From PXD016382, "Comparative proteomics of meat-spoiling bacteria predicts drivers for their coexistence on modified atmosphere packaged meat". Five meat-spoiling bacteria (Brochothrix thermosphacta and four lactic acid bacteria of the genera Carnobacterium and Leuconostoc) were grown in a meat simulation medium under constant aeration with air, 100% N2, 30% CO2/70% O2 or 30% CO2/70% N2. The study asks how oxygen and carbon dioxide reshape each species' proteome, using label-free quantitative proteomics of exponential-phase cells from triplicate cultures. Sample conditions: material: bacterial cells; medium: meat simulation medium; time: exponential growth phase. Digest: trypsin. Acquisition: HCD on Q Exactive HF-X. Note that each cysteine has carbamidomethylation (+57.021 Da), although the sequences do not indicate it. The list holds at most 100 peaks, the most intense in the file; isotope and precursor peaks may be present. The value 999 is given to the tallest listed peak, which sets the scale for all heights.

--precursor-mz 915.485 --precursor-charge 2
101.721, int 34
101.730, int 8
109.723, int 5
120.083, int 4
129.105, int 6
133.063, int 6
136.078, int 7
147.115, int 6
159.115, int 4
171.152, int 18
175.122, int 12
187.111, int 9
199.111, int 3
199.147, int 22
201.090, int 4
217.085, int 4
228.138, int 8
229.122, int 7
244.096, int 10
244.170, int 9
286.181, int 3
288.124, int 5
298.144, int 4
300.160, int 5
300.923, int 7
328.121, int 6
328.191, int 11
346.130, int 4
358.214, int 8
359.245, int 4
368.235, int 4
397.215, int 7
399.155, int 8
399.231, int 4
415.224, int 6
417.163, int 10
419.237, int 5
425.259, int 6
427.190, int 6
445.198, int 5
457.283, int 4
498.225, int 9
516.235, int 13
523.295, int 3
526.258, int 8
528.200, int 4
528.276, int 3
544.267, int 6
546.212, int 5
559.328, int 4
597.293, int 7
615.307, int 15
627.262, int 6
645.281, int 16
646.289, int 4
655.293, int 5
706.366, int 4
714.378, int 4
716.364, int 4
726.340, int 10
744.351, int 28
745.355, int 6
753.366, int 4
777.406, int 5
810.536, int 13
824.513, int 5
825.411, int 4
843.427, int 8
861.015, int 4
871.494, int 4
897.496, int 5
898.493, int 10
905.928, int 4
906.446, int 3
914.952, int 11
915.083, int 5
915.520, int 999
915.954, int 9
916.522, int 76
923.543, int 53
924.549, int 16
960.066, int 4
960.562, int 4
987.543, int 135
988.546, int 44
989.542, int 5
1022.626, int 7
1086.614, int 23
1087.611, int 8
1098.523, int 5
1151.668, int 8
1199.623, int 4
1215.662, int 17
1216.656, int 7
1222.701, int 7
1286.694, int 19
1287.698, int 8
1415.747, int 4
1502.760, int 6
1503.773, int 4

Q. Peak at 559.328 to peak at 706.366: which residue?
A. The two peaks differ by 147.038; this matches methionine (M) with oxidation, residue mass 147.035.

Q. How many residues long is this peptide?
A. Its length is 17 residues.

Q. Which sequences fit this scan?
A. VVESEAEVPLAM(ox)AEALR
Match confidence: firm
Could also be: none in contention

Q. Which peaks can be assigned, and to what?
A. y1 +R (175.122) | y3 +AL (359.245) | y5 +AE (559.328) | y6 +M(ox) (706.366) | y7 +A (777.406) | y9 +PL (987.543) | y10 +V (1086.614) | y11 +E (1215.662) | y12 +A (1286.694) | y13 +E (1415.747) | y14 +S (1502.760) | b2 +VV (199.147) | b3 +E (328.191) | b4 +S (415.224) | b5 +E (544.267) | b6 +A (615.307) | b7 +E (744.351) | b8 +V (843.427) | y9-CH4SO (923.543) | y12-CH4SO (1222.701) | b4-H2O (397.215) | b5-H2O (526.258) | b6-H2O (597.293) | b7-H2O (726.340) | b8-H2O (825.411) | a2 (171.152) | internal-EA (201.090) | internal-ES (217.085) | internal-VE (229.122) | internal-SEA (288.124) | internal-AEV (300.160) | internal-ESE-H2O (328.121) | internal-ESE (346.130) | internal-VESE (445.198) | b7+i (745.355) | y9-CH4SO+i (924.549) | y9+i (988.546) | y9+2i (989.542) | y10+i (1087.611) | y11+i (1216.656) | y12+i (1287.698) | y14+i (1503.773)